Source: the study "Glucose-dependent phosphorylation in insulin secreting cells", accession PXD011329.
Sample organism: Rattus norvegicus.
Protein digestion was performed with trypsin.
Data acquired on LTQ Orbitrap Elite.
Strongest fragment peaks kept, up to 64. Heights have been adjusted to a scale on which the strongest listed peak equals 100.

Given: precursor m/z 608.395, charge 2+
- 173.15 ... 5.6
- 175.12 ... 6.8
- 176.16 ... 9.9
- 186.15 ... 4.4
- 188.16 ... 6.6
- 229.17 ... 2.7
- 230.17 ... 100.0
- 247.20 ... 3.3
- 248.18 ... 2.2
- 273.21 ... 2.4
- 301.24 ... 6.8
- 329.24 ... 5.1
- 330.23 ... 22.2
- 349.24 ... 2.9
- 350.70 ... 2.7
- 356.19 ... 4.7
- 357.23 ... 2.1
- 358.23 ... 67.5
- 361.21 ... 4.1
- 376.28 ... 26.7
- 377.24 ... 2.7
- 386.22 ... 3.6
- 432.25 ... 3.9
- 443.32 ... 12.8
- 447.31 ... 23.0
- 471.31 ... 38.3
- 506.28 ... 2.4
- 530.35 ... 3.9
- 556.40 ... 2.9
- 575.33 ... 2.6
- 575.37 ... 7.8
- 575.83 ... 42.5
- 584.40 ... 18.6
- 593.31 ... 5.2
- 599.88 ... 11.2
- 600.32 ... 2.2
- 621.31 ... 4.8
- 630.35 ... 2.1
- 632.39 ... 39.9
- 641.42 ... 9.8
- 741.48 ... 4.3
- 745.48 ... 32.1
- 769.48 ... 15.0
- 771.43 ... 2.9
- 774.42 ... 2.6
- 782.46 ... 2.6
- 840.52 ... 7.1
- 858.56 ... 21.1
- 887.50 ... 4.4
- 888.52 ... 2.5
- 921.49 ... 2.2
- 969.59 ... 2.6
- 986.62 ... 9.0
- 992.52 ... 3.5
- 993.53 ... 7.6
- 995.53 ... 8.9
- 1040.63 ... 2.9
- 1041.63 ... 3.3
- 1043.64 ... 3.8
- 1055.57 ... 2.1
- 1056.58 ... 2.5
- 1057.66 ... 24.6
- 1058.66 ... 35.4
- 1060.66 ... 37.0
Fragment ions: 376.28 = y1+, 447.31 = y2+, 575.37 = y3+, 632.39 = y4+, 745.48 = y5+, 858.56 = y6+, 358.23 = b1+, 471.31 = b2+, 584.40 = b3+, 641.42 = b4+, 769.48 = b5+, 840.52 = b6+, 330.23 = a1+, 443.32 = a2+, 556.40 = a3+, 741.48 = a5+, 599.88 = parent-NH3++, 230.17 = whole tag
Candidate peptides:
1. (tmt)-QILGQAK(tmt)	high
Modifications: a TMT 6/10/11-plex tag on the N-terminus and a TMT 6/10/11-plex tag on K7; Calculated monoisotopic mass: 1214.7753 Da; Matched intensity: 60%; Cleavages seen: 6 of 6; Species: Rattus norvegicus; Residues whose order the peaks leave open: none